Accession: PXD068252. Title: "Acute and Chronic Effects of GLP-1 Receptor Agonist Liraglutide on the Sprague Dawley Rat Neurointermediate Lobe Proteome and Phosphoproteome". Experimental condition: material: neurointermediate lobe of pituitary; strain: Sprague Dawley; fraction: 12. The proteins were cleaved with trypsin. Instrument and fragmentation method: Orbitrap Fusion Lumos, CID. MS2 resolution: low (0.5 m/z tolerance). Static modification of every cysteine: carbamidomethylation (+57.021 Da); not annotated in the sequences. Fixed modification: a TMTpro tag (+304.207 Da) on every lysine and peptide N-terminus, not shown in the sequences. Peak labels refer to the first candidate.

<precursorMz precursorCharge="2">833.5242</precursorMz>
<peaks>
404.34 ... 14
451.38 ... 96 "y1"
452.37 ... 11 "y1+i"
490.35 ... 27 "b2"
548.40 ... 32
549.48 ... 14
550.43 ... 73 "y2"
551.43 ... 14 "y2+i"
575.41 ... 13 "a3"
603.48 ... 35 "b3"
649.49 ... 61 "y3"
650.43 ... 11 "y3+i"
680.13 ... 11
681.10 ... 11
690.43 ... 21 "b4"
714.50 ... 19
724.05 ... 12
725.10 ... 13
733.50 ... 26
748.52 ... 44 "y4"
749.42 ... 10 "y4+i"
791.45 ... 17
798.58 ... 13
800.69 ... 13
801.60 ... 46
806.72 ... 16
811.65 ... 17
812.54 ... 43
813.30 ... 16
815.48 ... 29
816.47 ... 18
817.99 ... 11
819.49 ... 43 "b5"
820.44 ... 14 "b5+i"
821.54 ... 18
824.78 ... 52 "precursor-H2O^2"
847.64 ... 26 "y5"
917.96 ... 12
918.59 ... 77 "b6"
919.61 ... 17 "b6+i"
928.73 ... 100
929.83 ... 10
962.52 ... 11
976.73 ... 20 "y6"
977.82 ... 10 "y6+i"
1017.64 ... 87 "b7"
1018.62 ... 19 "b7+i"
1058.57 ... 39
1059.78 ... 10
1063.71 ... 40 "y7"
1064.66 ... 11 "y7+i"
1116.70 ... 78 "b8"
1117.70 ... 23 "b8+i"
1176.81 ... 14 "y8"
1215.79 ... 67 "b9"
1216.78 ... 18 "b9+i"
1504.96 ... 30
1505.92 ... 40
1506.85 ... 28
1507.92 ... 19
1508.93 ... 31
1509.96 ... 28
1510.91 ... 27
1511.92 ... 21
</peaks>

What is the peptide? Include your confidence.
* GQISEVVVVK - secure, 99%